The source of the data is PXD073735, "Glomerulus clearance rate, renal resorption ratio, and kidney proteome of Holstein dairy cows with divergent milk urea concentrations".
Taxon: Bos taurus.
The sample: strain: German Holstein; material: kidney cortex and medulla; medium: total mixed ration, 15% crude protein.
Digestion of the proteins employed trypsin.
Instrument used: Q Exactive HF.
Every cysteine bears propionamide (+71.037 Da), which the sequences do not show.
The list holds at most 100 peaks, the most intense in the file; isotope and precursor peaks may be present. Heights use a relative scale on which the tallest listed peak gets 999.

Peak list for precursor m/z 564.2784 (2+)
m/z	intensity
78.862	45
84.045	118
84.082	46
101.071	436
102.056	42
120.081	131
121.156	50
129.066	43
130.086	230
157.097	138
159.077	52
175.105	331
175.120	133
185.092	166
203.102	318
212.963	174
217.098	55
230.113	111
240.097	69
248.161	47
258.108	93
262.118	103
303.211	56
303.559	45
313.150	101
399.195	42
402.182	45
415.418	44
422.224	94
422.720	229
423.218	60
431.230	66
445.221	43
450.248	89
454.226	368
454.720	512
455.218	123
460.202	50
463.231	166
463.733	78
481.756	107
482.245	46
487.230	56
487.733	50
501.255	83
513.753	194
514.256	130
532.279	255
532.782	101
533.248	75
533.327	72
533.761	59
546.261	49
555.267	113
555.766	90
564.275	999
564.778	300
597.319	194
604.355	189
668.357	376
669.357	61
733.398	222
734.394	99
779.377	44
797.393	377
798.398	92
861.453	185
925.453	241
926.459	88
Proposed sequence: TTQEAFM[Oxidation]KR [high, 99%]
Mods: oxidation on M7 | Protein: Fructose-bisphosphate aldolase B (ALDOB, Q3T0S5) | Species: Bos taurus | Neutral mass: 1126.542 Da | Residues the ladder does not order: none
Explained peaks: y1 at 175.120, y2 at 303.211, y3 at 450.248, y4 at 597.319, y5 at 668.357, y6 at 797.393, y6^2 at 399.195, y7 at 925.453, y7^2 at 463.231, y8^2 at 513.753, b2 at 203.102, b4 at 460.202, y5-CH4SO at 604.355, y6-CH4SO at 733.398, y6-H2O at 779.377, y7-CH4SO at 861.453, y7-CH4SO^2 at 431.230, y7-H2O^2 at 454.226, y7-NH3^2 at 454.720, y8-CH4SO^2 at 481.756, b2-H2O at 185.092, b3-H2O at 313.150, a2 at 175.105, precursor-CH4SO^2 at 532.279, precursor-H2O^2 at 555.267, precursor^2 at 564.275, internal TQ at 230.113, internal QE-H2O at 240.097, internal QE at 258.108, immonium E-H2O at 84.045, immonium K-NH3 at 84.082, immonium Q at 101.071, immonium E at 102.056, immonium F at 120.081, y7-NH3^2 M+1 at 455.218, y7^2 M+1 at 463.733, y8^2 M+1 at 514.256, precursor-CH4SO^2 M+1 at 532.782, precursor-H2O^2 M+1 at 555.766, precursor^2 M+1 at 564.778, y5 M+1 at 669.357, y6 M+1 at 798.398, y7 M+1 at 926.459